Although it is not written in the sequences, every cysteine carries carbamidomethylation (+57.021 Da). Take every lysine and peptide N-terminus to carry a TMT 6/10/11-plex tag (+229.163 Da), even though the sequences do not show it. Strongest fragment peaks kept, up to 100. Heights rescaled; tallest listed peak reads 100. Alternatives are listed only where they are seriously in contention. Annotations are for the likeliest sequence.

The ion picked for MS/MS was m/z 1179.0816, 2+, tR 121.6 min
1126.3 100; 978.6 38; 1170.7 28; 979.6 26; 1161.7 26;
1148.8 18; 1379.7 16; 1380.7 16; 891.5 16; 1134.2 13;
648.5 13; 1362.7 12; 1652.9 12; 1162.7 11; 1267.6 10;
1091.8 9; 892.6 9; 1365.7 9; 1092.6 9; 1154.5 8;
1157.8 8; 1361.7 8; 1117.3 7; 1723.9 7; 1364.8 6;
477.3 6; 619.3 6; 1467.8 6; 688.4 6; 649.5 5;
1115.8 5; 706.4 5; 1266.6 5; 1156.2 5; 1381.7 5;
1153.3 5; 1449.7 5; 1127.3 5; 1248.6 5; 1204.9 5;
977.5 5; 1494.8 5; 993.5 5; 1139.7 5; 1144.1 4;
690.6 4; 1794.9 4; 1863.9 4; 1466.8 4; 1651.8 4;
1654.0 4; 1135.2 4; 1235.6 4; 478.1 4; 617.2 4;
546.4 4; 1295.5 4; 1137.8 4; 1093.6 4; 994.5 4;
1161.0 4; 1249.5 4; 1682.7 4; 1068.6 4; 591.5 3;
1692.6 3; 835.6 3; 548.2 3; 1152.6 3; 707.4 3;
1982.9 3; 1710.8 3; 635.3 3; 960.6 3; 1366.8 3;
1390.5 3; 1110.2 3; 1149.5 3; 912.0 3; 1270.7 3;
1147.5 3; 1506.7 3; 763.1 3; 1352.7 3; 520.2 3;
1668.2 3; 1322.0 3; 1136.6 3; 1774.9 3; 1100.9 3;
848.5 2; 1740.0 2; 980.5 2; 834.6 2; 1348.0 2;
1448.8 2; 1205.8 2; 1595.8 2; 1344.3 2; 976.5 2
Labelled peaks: -
Rank 1: no peptide assigned

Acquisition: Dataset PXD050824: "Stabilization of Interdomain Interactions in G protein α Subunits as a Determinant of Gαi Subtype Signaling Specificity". Sampled organism(s): Homo sapiens. The peptides result from digestion with trypsin. Instrument and fragmentation method: Orbitrap Fusion, CID. MS2 resolution: low (0.5 m/z tolerance).